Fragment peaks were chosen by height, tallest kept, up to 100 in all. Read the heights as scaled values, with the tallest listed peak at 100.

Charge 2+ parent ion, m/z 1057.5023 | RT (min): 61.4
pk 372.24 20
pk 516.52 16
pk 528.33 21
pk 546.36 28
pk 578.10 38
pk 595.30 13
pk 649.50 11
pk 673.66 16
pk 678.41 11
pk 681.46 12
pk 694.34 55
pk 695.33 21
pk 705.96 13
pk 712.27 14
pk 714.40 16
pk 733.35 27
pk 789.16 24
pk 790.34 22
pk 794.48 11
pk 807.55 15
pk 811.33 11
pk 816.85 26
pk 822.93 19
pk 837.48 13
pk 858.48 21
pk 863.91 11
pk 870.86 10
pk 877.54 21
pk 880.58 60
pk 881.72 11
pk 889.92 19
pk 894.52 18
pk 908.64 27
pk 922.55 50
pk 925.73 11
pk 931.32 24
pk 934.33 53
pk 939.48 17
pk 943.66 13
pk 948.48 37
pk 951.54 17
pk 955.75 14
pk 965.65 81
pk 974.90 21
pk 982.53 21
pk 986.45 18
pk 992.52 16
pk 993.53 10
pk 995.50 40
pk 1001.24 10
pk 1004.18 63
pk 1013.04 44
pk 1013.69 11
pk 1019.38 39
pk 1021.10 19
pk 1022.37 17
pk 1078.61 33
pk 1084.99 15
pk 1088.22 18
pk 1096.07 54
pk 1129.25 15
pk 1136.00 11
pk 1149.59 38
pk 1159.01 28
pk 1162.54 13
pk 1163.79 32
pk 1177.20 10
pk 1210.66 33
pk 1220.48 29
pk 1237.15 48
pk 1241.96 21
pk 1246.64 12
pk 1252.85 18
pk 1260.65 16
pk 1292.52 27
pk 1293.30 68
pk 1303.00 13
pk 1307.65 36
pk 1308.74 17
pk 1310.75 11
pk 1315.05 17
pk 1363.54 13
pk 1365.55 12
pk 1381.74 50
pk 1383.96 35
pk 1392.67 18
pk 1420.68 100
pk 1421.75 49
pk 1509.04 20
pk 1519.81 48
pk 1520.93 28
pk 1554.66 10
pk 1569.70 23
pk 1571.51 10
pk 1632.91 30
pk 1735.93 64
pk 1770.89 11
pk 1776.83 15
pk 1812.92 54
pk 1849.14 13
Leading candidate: C[Carbamidomethyl]SPHLVLSALTSDNHGATYA
Est. probability: 0.99
Formula: C90H140N26O31S; Theoretical neutral mass: 2112.9899 Da; Precursor mass error: +0.1 ppm; Bonds covered: 10 of 19; Protein match: Hemopexin (HPX, P02790); Position in protein: 257-276; Organism: Homo sapiens; Measured neutral mass: 2112.990 Da; Peptide ends: one end was not made by the enzyme; Stretches of unproven order: C1-S2, P3-H4, T11-D13, N14-Y19
Labelled peaks: 733.35 y7; 1149.59 y11; 1220.48 y12; 1307.65 y13; 1420.68 y14; 1519.81 y15; 1632.91 y16; 934.33 y18²⁺; 595.30 b5; 694.34 b6; 807.55 b7; 894.52 b8; 965.65 b9; 1078.61 b10; 1381.74 b13; 1013.04 b19²⁺; 695.33 b6+i; 1308.74 y13+i; 1421.75 y14+i; 1520.93 y15+i

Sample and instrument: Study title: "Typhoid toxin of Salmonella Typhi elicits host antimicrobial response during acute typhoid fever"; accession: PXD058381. Species: Homo sapiens. The sample: material: blood plasma, immunodepleted of 14 abundant proteins. The sample was digested using trypsin. MS/MS on LTQ Orbitrap Elite, fragmentation by CID. MS2 resolution: low (0.5 m/z tolerance).